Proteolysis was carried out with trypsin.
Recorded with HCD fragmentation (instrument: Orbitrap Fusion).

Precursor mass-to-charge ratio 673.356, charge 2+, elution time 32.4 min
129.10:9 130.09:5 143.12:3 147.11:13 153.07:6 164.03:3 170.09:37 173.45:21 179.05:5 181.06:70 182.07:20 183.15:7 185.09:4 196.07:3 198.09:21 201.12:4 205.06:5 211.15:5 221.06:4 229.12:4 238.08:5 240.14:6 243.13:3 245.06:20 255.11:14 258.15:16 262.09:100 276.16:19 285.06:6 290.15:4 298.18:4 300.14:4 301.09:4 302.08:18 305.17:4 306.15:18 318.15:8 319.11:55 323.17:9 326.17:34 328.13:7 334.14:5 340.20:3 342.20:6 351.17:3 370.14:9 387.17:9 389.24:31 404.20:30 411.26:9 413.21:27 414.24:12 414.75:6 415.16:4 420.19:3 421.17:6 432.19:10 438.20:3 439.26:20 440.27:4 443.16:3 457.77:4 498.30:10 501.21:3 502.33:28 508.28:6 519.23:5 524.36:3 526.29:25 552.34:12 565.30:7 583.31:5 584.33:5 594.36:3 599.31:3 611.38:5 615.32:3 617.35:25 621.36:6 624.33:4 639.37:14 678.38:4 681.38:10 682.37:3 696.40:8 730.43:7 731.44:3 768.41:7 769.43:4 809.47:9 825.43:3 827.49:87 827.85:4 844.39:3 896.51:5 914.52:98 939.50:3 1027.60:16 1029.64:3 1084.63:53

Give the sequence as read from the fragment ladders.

Precursor m/z 673.356 at 2+ works out to 1344.697 Da neutral mass.

For the y series, read from the C-terminus and start from water plus a proton (19.018):
y1 147.11: +128.09 = K
y2 276.16: +129.05 = E
y3 389.24: +113.08 = L/I
y4 502.33: +113.09 = L/I
y5 617.35: +115.02 = D
y7 827.49: +210.14 = possibly L/I + P
y8 914.52: +87.03 = S
y9 1027.60: +113.08 = L/I
y10 1084.63: +57.03 = G
MH+ - last y ion: 261.07 = possibly C(+57.02) + T, or M(+15.99) + N

b series from the N-terminal end, starting value H+ (1.007):
b2 262.09: +261.08 = possibly C(+57.02) + T, or M(+15.99) + N
b3 319.11: +57.02 = G
b4 432.19: +113.08 = L/I
b5 519.23: +87.04 = S
b? 844.39: +325.16 = residues not identified by this step

Combined: {261.08}GLS{210.14}DLLEK. These steps give only the mass of each gap. Each L may be isoleucine.

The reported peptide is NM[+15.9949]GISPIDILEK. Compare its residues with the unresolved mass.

NM[+15.9949] accounts for the 261.08 gap (calc. 261.078).
PI accounts for the 210.14 gap (calc. 210.137).
Peptide mass: 1344.696 Da (calculated).

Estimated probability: 99%
Annotated peaks:
mz,ion
129.10,y(1)-H2O
130.09,y(1)-NH3
147.11,y(1)
183.15,int PI-CO
185.09,int SP
198.09,b(2)-CH4SO
201.12,int IS
205.06,int M[+15.9949]G
211.15,int PI
229.12,int ID
243.13,int LE
245.06,b(2)-NH3
255.11,b(3)-CH4SO
258.15,y(2)-H2O
262.09,b(2)
276.16,y(2)
302.08,b(3)-NH3
318.15,int M[+15.9949]GI
319.11,b(3)
326.17,int PID
342.20,int IDI
389.24,y(3)
404.20,a(4)
411.26,int ISPI
413.21,int SPID
415.16,b(4)-NH3
432.19,b(4)
439.26,int PIDI
457.77,y(8) 2+
501.21,b(5)-H2O
502.33,y(4)
519.23,b(5)
552.34,int PIDIL
617.35,y(5)
681.38,int PIDILE
809.47,y(7)-H2O
827.49,y(7)
844.39,b(8)
896.51,y(8)-H2O
914.52,y(8)
1027.60,y(9)
1084.63,y(10)